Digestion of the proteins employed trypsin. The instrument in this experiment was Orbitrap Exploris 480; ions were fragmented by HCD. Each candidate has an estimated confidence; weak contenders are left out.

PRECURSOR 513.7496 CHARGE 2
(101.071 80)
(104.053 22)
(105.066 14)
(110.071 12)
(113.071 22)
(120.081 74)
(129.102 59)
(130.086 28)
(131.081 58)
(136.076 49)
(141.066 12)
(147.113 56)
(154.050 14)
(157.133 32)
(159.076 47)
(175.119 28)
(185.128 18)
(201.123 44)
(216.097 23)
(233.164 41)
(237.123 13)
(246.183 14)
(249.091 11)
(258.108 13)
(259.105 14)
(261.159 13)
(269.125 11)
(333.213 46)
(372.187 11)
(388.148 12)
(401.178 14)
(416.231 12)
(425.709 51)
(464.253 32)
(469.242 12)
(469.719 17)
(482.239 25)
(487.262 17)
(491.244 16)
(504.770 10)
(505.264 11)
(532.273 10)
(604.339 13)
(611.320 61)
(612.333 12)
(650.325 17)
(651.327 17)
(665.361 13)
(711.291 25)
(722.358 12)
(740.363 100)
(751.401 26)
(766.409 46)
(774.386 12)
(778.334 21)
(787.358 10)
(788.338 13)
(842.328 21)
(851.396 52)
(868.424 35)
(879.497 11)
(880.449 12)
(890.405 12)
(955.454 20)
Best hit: ASQEFMSVK
Match confidence: 99%
Intensity explained: 55%
Measured neutral mass: 1025.485 Da
What each peak is: imm. Q 101.071; imm. M 104.053; imm. F 120.081; y1-H2O 129.102; y1-NH3 130.086; a2 131.081; b2-H2O 141.066; y1 147.113; b2 159.076; internal SQ 216.097; y2 246.183; internal QE 258.108; b3-H2O 269.125; y3 333.213; y7-H2O++ 425.709; y4 464.253; y8-NH3++ 469.719; y5 611.320; y6-H2O 722.358; y6 740.363; y7-NH3 851.396; y7 868.424; y8 955.454
Looks chimeric with: FLTFKQDK/2 at m/z 513.78, with b2 261.159; y5 665.361; y6 766.409; y7 879.497; b7 880.449